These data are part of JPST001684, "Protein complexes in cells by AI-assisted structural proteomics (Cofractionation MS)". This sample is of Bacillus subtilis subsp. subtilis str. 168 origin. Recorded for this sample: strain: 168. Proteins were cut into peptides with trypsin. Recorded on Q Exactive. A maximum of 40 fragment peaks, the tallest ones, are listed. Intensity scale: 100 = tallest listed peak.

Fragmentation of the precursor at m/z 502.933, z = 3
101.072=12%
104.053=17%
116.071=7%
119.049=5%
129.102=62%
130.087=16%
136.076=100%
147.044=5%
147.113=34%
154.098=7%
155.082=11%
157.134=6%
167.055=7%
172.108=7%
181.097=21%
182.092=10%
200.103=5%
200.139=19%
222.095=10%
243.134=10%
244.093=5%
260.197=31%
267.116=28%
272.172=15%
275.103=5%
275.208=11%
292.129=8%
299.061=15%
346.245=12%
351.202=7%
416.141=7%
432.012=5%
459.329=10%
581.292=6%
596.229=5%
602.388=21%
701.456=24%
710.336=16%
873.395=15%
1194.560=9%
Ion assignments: 147.113 is y1; 275.208 is y2; 346.245 is y3; 459.329 is y4; 602.388 is y5; 701.456 is y6; 292.129 is b2; 129.102 is y1-18; 130.087 is y1-17; 275.103 is b2-17; 416.141 is int QDGD; 101.072 is Imm-Q; 136.076 is Imm-Y
First choice: YQDGDQVVE(me)IAKK (confidence 90%)
Modified residues: methylation on E9
Elemental formula: C66H107N17O23
Bonds covered: 7 of 12
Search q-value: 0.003